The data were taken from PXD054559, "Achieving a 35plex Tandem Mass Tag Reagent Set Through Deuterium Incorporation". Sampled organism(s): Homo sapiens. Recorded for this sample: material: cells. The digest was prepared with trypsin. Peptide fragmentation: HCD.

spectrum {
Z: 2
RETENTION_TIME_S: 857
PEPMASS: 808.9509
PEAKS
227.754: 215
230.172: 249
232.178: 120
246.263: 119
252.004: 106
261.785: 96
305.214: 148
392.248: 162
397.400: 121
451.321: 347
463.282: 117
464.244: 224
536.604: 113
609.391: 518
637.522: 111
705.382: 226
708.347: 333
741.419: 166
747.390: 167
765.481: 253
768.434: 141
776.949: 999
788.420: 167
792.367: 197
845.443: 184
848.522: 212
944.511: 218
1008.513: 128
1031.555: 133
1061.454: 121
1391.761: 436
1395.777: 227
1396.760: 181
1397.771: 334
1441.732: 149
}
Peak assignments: 451.32 [y1], 609.39 [y3], 765.48 [y5], 392.25 [b1], 463.28 [b2], 705.38 [b4], 1008.51 [b7], 848.52 [y6-CH4SO], 788.42 [b5-CH4SO], 845.44 [b6-CH4SO], 944.51 [b7-CH4SO], 776.95 [precursor-CH4SO^2+], 305.21 [intact tag]
Proposed sequence: (+304.21)-SANQM(+15.99)GVSAK(+304.21)
Confidence: 99%
Chemical formula: C55[13C]14H119N15[15N]4O22S | Error: +1.5 ppm | Explained intensity: 48% | Bonds covered: 6 of 9 | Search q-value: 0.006 | Neutral mass: 1615.887 Da | Stretches of unproven order: N3-Q4, G6-V7, S8-A9